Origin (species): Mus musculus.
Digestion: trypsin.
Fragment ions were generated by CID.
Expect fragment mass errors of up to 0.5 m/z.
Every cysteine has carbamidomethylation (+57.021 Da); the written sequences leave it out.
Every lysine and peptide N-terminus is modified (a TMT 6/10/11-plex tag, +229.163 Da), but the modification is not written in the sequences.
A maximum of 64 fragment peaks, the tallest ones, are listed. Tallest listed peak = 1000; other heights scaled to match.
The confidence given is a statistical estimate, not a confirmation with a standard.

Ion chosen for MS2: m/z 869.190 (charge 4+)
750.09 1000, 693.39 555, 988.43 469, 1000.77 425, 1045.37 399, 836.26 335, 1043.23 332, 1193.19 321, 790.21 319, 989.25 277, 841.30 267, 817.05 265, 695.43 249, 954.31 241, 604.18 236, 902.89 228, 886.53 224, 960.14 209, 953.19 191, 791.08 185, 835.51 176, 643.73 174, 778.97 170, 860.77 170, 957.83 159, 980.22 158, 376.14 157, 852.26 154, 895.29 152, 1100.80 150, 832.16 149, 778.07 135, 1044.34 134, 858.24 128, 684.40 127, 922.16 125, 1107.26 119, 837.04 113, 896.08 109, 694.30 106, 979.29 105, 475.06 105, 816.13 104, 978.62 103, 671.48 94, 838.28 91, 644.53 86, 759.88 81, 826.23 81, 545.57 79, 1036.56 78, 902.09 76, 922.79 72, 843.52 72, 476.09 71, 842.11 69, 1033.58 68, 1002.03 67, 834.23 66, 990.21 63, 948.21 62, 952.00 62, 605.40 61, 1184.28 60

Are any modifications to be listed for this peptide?
None.

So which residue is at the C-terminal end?
Lysine, i.e. K.

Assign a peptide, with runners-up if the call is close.
DRFTGESYTVLGDTAIENGQHYWEVK, probability 99%

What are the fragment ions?
376.14,y(1)
475.06,y(2)
545.57,y(6)(2+)
604.18,y(3)
643.73,b(9)(2+)
693.39,b(10)(2+)
695.43,y(9)(2+)
750.09,b(11)(2+)
759.88,y(10)(2+)
790.21,y(4)
791.08,y(4) M+1
836.26,b(13)(2+)
886.53,b(14)(2+)
902.09,y(13)(2+)
922.16,b(15)(2+)
953.19,y(5)
960.14,y(14)(2+)
978.62,b(16)(2+)
988.43,y(15)(2+)
1000.77,b(24)(3+)
1043.23,b(17)(2+)
1045.37,y(16)(2+)

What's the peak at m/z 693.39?
m/z 693.39 = b(10)(2+); the first 10 residues (DRFTGESYTV), charge 2+.

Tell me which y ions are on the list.
y1, y2, y3, y4, y5, y6, y9, y10, y13, y14, y15 and y16.

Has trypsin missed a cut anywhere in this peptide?
The chain stayed uncut after R2, which makes 1.

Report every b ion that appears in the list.
b9, b10, b11, b13, b14, b15, b16, b17 and b24.